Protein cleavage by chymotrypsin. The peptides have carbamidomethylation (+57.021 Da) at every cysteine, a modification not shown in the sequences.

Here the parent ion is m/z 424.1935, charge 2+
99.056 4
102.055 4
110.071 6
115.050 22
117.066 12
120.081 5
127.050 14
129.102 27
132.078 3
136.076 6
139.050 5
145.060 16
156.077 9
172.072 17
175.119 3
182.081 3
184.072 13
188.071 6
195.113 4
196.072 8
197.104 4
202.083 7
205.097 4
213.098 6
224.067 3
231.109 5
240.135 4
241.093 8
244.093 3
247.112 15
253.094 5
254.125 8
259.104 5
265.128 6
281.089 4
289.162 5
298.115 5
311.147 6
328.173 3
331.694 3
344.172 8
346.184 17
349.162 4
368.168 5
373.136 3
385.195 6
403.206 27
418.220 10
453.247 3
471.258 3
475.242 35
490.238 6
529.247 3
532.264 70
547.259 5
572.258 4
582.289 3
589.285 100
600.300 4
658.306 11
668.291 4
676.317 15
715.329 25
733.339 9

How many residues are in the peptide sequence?
10 residues.

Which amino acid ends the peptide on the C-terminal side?
Tryptophan, W.

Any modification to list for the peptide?
None to report.

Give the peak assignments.
- 205.097: y_1
- 418.220: y_3
- 475.242: y_4
- 532.264: y_5
- 589.285: y_6
- 676.317: y_7
- 733.339: y_8
- 115.050: b_2
- 172.072: b_3
- 259.104: b_4
- 344.172: y_2-NH3
- 572.258: y_6-NH3
- 658.306: y_7-H2O
- 715.329: y_8-H2O
- 241.093: b_4-H2O
- 298.115: b_5-H2O
- 231.109: a_4
- 117.066: int GS-CO
- 127.050: int GS-H2O
- 145.060: int GS
- 184.072: int GGS-H2O
- 202.083: int GGS
- 328.173: int GGGR

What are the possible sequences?
GGGSGGGGRW
Posterior probability: 99%

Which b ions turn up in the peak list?
b2, b3 and b4.

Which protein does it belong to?
RNA helicase (ddx-17, Q9XUW5), residues 552 to 561.

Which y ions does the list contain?
y1, y3, y4, y5, y6, y7 and y8.